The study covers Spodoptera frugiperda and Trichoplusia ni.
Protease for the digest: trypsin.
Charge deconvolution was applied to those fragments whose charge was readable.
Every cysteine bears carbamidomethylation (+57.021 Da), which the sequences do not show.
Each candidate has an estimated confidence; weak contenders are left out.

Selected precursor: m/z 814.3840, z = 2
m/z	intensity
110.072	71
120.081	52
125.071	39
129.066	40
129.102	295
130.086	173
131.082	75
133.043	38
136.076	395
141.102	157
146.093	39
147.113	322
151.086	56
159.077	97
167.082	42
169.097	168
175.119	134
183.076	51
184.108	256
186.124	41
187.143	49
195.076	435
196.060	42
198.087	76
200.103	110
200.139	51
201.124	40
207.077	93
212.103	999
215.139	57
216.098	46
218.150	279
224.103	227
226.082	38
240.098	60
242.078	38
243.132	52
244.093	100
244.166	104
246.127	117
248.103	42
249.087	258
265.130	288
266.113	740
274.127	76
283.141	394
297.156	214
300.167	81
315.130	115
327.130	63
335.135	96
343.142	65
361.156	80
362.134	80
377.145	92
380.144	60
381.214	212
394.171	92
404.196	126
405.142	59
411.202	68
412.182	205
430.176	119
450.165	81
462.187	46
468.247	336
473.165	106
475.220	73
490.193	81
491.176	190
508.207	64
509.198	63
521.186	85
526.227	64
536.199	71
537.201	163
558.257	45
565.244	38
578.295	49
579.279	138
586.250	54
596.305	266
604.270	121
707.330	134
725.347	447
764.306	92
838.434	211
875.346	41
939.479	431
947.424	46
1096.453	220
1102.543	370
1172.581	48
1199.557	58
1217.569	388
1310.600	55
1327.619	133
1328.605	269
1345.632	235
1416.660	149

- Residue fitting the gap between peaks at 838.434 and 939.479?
  The spacing of 101.045 matches threonine (T), whose residue mass is 101.048.

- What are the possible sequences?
  NPAQDYTIEQSYAK
Conf.: very high
Could also be: none in contention

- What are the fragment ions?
  147.113 y1, 218.150 y2, 381.214 y3, 468.247 y4, 596.305 y5, 725.347 y6, 838.434 y7, 939.479 y8, 1102.543 y9, 1217.569 y10, 1345.632 y11, 1416.660 y12, 212.103 b2, 283.141 b3, 411.202 b4, 526.227 b5, 129.102 y1-H2O, 130.086 y1-NH3, 200.139 y2-H2O, 201.124 y2-NH3, 578.295 y5-H2O, 579.279 y5-NH3, 707.330 y6-H2O, 1199.557 y10-H2O, 1327.619 y11-H2O, 1328.605 y11-NH3, 195.076 b2-NH3, 265.130 b3-H2O, 266.113 b3-NH3, 394.171 b4-NH3, 509.198 b5-NH3, 184.108 a2, 141.102 int(PA-CO), 169.097 int(PA), 187.143 int(TI-CO), 198.087 int(QS-H2O), 200.103 int(AQ), 215.139 int(TI), 216.098 int(QS), 243.132 int(IE), 244.093 int(QD), 297.156 int(PAQ), 315.130 int(AQD), 362.134 int(DYT-H2O), 380.144 int(DYT), 412.182 int(PAQD), 508.207 int(QDYT), 136.076 imm(Y)

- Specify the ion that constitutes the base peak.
  m/z 212.103 is identified as b2, representing the first 2 residues (NP), charge 1+.

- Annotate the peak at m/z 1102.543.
  The peak at m/z 1102.543 is assigned to y9, which represents the last 9 residues (YTIEQSYAK), charge 1+.